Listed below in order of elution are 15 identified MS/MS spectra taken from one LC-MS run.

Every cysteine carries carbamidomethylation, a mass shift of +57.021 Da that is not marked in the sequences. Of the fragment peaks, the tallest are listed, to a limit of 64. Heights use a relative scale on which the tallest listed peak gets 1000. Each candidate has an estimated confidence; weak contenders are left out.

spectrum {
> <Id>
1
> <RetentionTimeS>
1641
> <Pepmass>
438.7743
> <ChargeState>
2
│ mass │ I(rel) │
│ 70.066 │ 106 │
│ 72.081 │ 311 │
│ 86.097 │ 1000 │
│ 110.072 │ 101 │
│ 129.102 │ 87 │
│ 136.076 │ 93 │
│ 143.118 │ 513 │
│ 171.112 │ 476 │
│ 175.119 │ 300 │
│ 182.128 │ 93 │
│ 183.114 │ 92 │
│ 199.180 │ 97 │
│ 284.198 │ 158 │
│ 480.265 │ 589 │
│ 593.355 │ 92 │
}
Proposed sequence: AVILPAHR
Confidence: good
Other contenders: none
Error: -0.1 ppm
Peaks accounted for:
  86.097 immonium L/I
  480.265 y4
  143.118 a2
  171.112 b2
  72.081 immonium V
  175.119 y1
  284.198 b3
  70.066 immonium P
  110.072 immonium H
  593.355 y5

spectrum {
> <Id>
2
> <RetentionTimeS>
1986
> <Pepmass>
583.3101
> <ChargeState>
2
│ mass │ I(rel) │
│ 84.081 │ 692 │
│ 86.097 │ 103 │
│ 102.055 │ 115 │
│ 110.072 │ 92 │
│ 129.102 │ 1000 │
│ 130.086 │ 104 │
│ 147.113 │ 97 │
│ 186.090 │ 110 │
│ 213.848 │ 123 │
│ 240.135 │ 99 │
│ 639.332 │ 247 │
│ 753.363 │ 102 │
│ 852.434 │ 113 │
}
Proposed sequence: GQKVNPYGFR
Confidence: good
Other contenders: none
Error: +1.4 ppm
Peaks accounted for:
  84.081 immonium K-NH3
  639.332 y5
  852.434 y7
  186.090 b2
  753.363 y6

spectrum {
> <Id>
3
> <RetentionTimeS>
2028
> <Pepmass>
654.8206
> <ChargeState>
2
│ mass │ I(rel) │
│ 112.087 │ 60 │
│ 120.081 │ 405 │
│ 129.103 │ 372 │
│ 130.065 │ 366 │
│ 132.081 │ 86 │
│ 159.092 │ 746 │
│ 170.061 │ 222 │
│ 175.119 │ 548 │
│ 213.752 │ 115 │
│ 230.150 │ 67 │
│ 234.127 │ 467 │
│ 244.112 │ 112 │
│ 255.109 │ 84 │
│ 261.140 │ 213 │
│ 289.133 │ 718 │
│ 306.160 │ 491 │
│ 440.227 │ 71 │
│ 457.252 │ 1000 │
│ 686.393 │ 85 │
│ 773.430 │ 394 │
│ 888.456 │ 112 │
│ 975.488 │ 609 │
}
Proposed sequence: WFSDSTKPGQR
Confidence: firm
Other contenders: none
Error: +0.6 ppm
Peaks accounted for:
  457.252 y4
  159.092 immonium W
  975.488 y9
  175.119 y1
  306.160 a2
  120.081 immonium F
  773.430 y7
  888.456 y8
  686.393 y6
  440.227 y4-NH3
  230.150 TK internal
  112.087 immonium R-NH3

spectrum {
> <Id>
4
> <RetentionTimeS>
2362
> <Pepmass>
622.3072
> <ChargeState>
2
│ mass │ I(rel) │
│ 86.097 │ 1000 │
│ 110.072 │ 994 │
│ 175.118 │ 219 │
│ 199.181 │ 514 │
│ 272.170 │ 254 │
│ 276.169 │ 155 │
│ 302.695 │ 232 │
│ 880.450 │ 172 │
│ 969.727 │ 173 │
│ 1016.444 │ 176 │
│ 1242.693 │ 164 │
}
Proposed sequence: HPELSFQETR
Confidence: good
Other contenders: none
Error: +0.4 ppm
Peaks accounted for:
  86.097 immonium L/I
  110.072 immonium H
  175.118 y1
  880.450 y7
  276.169 y2

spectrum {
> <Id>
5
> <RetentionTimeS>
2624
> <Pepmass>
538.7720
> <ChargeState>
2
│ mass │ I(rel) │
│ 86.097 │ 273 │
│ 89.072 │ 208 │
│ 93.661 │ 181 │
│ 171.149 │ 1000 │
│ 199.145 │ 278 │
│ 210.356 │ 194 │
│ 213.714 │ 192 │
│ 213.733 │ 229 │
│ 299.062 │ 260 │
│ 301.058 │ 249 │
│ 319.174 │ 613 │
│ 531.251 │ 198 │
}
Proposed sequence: VVEFAPDGSR
Confidence: good
Other contenders: none
Error: -0.3 ppm
Peaks accounted for:
  171.149 a2
  319.174 y3
  199.145 b2
  531.251 y5

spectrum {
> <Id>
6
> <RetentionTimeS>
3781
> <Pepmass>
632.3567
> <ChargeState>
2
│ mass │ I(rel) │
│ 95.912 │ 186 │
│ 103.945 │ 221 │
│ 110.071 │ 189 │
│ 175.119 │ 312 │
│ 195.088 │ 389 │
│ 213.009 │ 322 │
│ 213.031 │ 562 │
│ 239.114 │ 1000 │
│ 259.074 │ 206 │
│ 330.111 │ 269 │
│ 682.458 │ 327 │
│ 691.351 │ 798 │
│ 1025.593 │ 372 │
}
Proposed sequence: THDLDAPILIR
Confidence: good
Other contenders: none
Error: +0.4 ppm
Peaks accounted for:
  239.114 b2
  1025.593 y9
  682.458 y6
  175.119 y1
  110.071 immonium H

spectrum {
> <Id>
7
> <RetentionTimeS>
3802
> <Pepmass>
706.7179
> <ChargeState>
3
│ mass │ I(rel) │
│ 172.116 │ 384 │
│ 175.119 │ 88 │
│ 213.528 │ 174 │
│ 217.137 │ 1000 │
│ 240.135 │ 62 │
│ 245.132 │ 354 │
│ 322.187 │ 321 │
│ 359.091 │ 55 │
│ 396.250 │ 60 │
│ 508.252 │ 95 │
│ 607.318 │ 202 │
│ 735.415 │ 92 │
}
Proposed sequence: MLIAQRPTLTEEKVGEFR
Confidence: good
Other contenders: none
Error: +0.7 ppm
Peaks accounted for:
  217.137 a2
  245.132 b2
  322.187 y2
  607.318 y5
  508.252 y4
  735.415 y6
  175.119 y1

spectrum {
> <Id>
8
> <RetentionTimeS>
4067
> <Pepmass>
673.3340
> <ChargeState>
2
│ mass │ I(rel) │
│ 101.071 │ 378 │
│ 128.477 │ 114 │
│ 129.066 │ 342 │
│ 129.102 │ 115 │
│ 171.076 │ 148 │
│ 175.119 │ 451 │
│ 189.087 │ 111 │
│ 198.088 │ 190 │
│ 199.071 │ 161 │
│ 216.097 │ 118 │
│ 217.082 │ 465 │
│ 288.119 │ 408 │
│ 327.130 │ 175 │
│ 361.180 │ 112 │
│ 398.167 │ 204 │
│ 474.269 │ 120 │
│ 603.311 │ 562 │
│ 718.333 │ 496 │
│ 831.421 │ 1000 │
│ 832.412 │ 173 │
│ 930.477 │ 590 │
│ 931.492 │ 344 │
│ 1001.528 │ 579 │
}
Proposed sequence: GASEAVLDEIGER
Confidence: firm
Other contenders: none
Error: +1.0 ppm
Peaks accounted for:
  831.421 y7
  930.477 y8
  1001.528 y9
  603.311 y5
  718.333 y6
  217.082 SE internal
  175.119 y1
  288.119 ASE internal
  101.071 a2
  129.066 b2
  398.167 b5-H2O
  198.088 b3-H2O
  327.130 b4-H2O
  199.071 SE-H2O internal
  474.269 y4
  216.097 b3
  361.180 y3
  189.087 SE-CO internal

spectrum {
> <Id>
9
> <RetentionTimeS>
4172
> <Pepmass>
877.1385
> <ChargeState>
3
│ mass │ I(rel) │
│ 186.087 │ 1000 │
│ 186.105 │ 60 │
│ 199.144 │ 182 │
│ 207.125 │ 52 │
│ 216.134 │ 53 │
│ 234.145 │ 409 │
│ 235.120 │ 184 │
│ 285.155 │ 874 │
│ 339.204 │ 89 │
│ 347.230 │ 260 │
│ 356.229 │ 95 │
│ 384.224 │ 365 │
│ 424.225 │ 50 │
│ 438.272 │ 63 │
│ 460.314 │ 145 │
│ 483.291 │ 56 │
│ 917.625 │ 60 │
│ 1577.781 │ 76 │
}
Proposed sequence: GQVVVKPGSVTPHTNFEGTAYILSK
Confidence: good
Other contenders: none
Error: +1.0 ppm
Peaks accounted for:
  186.087 b2
  285.155 b3
  234.145 y2
  384.224 b4
  347.230 y3
  235.120 PH internal
  199.144 VV internal
  460.314 y4
  356.229 a4
  1577.781 y14
  483.291 b5
  216.134 y2-H2O
  207.125 PH-CO internal

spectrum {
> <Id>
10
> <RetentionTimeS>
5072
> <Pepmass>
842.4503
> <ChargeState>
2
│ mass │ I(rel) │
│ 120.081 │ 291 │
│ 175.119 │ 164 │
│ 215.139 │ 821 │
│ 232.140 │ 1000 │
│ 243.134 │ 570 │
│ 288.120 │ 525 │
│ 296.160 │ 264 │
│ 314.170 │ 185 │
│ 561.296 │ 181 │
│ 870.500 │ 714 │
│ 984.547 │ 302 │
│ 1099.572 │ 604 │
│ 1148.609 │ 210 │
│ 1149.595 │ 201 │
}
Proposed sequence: ELAATVDNPVITLDGR
Confidence: firm
Other contenders: none
Error: +1.3 ppm
Peaks accounted for:
  232.140 y2
  215.139 a2
  870.500 y8
  1099.572 y10
  243.134 b2
  984.547 y9
  296.160 b3-H2O
  314.170 b3
  561.296 y5
  175.119 y1

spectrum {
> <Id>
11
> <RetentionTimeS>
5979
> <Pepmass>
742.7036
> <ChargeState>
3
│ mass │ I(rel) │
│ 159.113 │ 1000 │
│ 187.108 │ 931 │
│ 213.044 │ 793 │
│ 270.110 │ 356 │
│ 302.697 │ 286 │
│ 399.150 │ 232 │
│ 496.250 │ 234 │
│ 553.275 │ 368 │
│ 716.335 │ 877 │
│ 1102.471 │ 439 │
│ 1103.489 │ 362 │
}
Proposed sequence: SVLTPGDEVLLGDDVYGGTYR
Confidence: good
Other contenders: none
Error: +1.7 ppm
Peaks accounted for:
  159.113 a2
  187.108 b2
  716.335 y6
  1102.471 y10
  553.275 y5
  270.110 PGD internal
  496.250 y4
  399.150 PGDE internal

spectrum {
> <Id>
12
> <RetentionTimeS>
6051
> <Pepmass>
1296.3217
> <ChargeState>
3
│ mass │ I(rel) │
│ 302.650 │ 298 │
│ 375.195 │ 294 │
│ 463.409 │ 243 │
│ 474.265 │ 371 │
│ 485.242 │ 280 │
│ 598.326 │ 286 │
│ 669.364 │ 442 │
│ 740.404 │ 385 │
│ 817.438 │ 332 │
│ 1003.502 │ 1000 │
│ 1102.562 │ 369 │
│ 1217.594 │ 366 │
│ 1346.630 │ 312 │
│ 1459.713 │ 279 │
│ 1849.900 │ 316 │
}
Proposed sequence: RQEALAAGKQELAASSLDAQFNQLEDVGELTEVEAR
Confidence: good
Other contenders: none
Error: +2.3 ppm
Peaks accounted for:
  1003.502 y9
  669.364 b6
  740.404 b7
  474.265 y4
  1102.562 y10
  1217.594 y11
  817.438 y7
  1346.630 y12
  375.195 y3
  598.326 b5
  485.242 b4
  1459.713 y13

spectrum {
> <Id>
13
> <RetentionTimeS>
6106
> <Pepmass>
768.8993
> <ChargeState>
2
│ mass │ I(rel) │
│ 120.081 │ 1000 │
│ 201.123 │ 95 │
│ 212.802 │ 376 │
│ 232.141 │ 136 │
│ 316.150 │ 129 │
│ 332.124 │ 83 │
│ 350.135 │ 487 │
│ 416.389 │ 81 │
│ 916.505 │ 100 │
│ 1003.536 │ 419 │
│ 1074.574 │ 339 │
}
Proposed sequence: FSDLASEVTLLEGR
Confidence: good
Other contenders: none
Error: +0.6 ppm
Peaks accounted for:
  120.081 immonium F
  350.135 b3
  1003.536 y9
  1074.574 y10
  232.141 y2
  316.150 SDL internal
  916.505 y8
  201.123 VT internal
  332.124 b3-H2O

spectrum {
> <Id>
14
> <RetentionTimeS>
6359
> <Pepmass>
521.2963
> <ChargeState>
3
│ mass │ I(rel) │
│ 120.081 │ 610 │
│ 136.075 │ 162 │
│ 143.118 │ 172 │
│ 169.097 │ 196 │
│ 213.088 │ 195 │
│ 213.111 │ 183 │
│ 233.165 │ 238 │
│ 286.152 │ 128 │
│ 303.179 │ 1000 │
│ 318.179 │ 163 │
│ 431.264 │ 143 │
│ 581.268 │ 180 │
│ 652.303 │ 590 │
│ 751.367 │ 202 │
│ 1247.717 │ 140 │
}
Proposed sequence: LFAVLPAVVAYDQR
Confidence: good
Other contenders: none
Error: +0.4 ppm
Peaks accounted for:
  303.179 y2
  120.081 immonium F
  652.303 y5
  233.165 a2
  751.367 y6
  169.097 PA internal
  581.268 y4
  318.179 FAV internal
  136.075 immonium Y
  431.264 b4
  286.152 y2-NH3

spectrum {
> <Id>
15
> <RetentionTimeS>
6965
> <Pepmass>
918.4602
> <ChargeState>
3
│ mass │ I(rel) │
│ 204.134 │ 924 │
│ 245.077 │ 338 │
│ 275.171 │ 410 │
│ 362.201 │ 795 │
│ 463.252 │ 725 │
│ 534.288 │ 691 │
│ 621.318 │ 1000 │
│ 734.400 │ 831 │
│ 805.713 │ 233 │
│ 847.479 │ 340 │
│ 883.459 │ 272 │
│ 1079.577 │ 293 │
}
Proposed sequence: LAQQSQGAVAAYLDEETMLLSATSAGK
Confidence: good
Other contenders: none
Error: -0.1 ppm
Peaks accounted for:
  621.318 y7
  204.134 y2
  734.400 y8
  362.201 y4
  463.252 y5
  534.288 y6
  275.171 y3
  847.479 y9
  245.077 DE internal
  1079.577 y11
  883.459 b9

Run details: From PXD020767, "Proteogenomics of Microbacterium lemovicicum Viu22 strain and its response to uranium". Source species: Microbacterium sp. LEw-1055. Proteins separated by SDS-PAGE, bands sliced and digested with trypsin; peptides analysed by nanoLC-MS/MS on a Q Exactive HF with a 180-min gradient. Experimental condition: strain: Viu22. Enzyme: trypsin. Note that the instrument was Q Exactive HF.